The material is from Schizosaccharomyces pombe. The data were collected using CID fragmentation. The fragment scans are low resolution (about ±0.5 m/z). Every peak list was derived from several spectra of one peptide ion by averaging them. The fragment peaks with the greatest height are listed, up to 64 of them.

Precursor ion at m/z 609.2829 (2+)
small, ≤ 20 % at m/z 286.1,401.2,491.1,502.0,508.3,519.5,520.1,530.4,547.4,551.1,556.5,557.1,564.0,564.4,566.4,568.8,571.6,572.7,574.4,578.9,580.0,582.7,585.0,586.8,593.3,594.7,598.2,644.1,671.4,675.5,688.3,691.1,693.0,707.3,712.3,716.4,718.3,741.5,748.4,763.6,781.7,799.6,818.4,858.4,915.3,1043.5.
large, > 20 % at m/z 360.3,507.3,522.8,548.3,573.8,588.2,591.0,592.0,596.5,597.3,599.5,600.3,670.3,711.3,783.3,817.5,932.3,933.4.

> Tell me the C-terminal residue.
The residue is arginine (R).

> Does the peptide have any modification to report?
No modifications to list.

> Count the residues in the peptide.
Number of residues: 10.

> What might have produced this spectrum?
DGIDFYFGQR, very strong

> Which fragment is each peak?
360.3: y3, 507.3: y4, 670.3: y5, 817.5: y6, 932.3: y7, 286.1: b3, 401.2: b4, 548.3: b5, 711.3: b6, 858.4: b7, 915.3: b8, 1043.5: b9, 530.4: b5-18, 600.3: prec-18^2+, 508.3: y4 isotope, 671.4: y5 isotope, 712.3: b6 isotope, 818.4: y6 isotope, 933.4: y7 isotope

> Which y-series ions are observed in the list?
y3, y4, y5, y6 and y7.